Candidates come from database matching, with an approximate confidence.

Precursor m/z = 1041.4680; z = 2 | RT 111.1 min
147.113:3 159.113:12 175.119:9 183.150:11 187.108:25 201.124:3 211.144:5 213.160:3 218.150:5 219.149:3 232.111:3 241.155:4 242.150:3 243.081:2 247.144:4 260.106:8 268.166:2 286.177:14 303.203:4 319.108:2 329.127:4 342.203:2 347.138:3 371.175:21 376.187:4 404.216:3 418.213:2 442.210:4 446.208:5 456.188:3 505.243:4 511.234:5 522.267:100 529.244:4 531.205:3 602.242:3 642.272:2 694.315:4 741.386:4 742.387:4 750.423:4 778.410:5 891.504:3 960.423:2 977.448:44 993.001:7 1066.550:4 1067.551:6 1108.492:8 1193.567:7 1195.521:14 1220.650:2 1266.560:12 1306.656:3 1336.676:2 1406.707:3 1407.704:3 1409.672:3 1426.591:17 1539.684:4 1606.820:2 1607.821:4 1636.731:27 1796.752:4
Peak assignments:
- 175.119: y(1) +R
- 522.267: y(4) +PSY
- 694.315: y(6) +GD
- 977.448: y(8) +PW
- 1108.492: y(9) +M
- 1195.521: y(10) +S
- 1266.560: y(11) +A
- 1426.591: y(12) +C[Carbamidomethyl]
- 1539.684: y(13) +I
- 1636.731: y(14) +P
- 1796.752: y(15) +C[Carbamidomethyl]
- 187.108: b(2) +SV
- 286.177: b(3) +V
- 446.208: b(4) +C[Carbamidomethyl]
- 505.243: y(4)-NH3
- 960.423: y(8)-NH3
- 268.166: b(3)-H2O
- 159.113: a(2)
- 418.213: a(4)
- 183.150: int. PI-CO
- 211.144: int. PI
- 232.111: int. VC[Carbamidomethyl]-CO
- 260.106: int. VC[Carbamidomethyl]
- 319.108: int. C[Carbamidomethyl]AS
- 371.175: int. C[Carbamidomethyl]PI
- 442.210: int. PIC[Carbamidomethyl]A
- 456.188: int. PWGD
- 529.244: int. PIC[Carbamidomethyl]AS
- 531.205: int. C[Carbamidomethyl]PIC[Carbamidomethyl]
Top candidate: SVVC[Carbamidomethyl]PIC[Carbamidomethyl]ASMPWGDPSYR (99%)
Mods: carbamidomethylation on C4 and carbamidomethylation on C7
Molecular formula: C90H136N24O27S3
Bonds covered: 12 of 17
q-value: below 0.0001
From protein: E3 ubiquitin-protein ligase RNF114 (Rnf114, Q9ET26)
Location: 171-188
Protein's organism: Mus musculus
Measured neutral mass: 2080.921 Da

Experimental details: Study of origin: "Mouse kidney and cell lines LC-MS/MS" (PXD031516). organism=Mus musculus. Sample conditions: genotype: wild type. Digestion: trypsin. Which fragmentation method? HCD.